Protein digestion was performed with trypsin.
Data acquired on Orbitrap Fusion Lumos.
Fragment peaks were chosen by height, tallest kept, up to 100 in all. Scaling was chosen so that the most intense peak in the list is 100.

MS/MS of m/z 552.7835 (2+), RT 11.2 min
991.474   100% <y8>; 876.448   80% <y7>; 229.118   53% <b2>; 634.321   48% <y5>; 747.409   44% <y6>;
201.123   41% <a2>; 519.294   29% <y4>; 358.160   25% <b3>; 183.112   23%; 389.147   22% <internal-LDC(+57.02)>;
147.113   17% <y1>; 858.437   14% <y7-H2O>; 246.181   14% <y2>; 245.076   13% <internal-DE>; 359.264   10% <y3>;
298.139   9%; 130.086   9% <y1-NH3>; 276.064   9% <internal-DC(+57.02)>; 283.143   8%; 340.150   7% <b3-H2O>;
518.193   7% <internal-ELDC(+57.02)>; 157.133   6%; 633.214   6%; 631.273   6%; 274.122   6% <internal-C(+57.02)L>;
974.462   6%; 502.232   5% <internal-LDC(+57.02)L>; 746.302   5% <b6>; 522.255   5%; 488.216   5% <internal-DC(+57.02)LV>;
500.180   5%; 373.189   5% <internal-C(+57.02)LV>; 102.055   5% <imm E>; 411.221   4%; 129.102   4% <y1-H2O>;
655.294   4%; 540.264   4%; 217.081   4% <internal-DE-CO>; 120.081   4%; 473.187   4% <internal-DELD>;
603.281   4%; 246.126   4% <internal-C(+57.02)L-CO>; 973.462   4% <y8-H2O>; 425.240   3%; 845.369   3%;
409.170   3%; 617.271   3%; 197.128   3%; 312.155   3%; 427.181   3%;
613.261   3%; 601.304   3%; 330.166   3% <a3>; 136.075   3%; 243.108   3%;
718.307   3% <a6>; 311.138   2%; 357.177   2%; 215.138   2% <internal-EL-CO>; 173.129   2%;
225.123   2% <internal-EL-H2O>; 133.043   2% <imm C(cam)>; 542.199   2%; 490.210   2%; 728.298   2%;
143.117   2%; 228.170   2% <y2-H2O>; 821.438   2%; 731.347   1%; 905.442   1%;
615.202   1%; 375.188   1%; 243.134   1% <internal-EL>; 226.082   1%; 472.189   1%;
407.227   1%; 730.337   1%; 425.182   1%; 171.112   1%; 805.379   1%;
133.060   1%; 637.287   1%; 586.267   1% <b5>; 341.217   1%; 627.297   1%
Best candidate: LDELDC(+57.02)LVK
Certainty: very strong
Formula: C47H81N11O17S
Calculated monoisotopic mass: 1103.5533 Da
Precursor error: -0.7 ppm
Bond coverage: 8 of 8
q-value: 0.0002